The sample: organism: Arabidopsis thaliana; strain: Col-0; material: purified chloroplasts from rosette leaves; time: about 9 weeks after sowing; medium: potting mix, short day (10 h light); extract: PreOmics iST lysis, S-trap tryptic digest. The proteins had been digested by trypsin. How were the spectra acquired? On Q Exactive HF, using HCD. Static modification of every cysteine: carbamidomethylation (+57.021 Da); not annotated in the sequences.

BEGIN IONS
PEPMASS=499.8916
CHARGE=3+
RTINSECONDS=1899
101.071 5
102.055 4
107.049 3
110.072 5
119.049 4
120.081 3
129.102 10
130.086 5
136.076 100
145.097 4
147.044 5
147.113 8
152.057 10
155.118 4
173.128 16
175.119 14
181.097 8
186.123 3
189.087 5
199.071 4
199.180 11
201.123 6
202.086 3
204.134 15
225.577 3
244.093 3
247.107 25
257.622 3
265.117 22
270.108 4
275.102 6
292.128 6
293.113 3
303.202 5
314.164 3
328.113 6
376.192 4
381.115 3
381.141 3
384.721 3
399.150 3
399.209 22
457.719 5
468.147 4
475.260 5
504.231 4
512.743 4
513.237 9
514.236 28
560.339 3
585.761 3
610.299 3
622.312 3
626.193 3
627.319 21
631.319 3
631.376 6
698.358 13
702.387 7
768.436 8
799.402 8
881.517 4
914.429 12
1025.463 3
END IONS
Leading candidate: EYYQDTALDSHR, 0.99
Mass error: -0.1 ppm
Cleavages seen: 8 of 11
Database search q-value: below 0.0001
Measured neutral mass: 1496.653 Da
Ions assigned:
101.071  imm. Q
102.055  a(1)
110.072  imm. H
136.076  imm. Y
175.119  y(1)
244.093  int QD
257.622  y(4)^2
265.117  a(2)
275.102  b(2)-H2O
292.128  int YQ
293.113  b(2)
314.164  y(5)^2
399.209  y(3)
457.719  y(8)^2
512.743  y(9)-H2O^2
513.237  y(9)-NH3^2
514.236  y(4)
610.299  y(5)-NH3
627.319  y(5)
698.358  y(6)
799.402  y(7)
914.429  y(8)
1025.463  y(9)-NH3